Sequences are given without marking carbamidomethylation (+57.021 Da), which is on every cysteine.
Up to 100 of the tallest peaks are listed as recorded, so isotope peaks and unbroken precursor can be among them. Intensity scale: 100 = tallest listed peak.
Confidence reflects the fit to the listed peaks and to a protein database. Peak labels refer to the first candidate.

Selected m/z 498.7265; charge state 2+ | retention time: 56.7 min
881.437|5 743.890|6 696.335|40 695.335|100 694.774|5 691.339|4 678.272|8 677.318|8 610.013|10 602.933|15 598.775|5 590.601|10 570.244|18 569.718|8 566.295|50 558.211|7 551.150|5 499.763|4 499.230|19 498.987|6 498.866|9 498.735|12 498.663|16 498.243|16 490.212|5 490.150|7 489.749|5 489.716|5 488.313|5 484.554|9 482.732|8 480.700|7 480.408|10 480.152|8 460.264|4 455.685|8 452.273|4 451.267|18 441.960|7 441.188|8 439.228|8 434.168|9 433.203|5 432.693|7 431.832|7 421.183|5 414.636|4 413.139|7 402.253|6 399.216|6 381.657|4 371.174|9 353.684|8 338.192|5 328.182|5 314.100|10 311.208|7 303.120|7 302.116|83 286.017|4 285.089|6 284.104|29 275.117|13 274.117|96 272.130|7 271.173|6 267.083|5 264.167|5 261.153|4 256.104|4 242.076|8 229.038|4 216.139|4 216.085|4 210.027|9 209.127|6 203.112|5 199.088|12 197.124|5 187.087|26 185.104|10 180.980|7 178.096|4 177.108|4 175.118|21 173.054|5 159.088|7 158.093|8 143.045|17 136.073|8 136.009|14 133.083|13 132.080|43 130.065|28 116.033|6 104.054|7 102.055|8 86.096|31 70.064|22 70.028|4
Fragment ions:
- Imm-L/I, 86.096
- Imm-E, 102.055
- Imm-Y, 136.073
- y1-NH3, 158.093
- y1, 175.118
- a2, 274.117
- b2-H2O, 284.104
- b2, 302.116
- b2 13C, 303.120
- b3-H2O, 413.139
- y6-NH3^2, 432.693
- y3, 451.267
- y3 13C, 452.273
- precursor-H2O^2, 489.716
- precursor-NH3^2, 490.212
- y4, 566.295
- y5-H2O, 677.318
- y5, 695.335
- y5 13C, 696.335
Proposed sequence: DWEDLYR [80%]; else another sequence or form [20%]
Measured neutral mass: 995.438 Da

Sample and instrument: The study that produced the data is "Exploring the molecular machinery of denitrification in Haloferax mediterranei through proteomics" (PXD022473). Organism of origin: Haloferax mediterranei ATCC 33500. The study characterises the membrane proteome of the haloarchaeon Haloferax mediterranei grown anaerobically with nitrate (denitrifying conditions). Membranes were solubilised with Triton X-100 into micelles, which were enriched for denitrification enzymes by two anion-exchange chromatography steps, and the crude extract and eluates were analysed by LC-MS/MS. Sample details: strain: R-4 (ATCC 33500); material: membrane fraction (detergent micelles); genotype: wild type; treatment: anaerobic with 50 mM nitrate (denitrifying); time: 6 days anaerobic incubation; medium: 20% salt water with 0.5% yeast extract; extract: Triton X-100 solubilised membrane proteins; method: reversed-phase peptide LC, positive ESI QTOF, Auto MS/MS. Protease for the digest: trypsin. Method used for fragmentation: CID.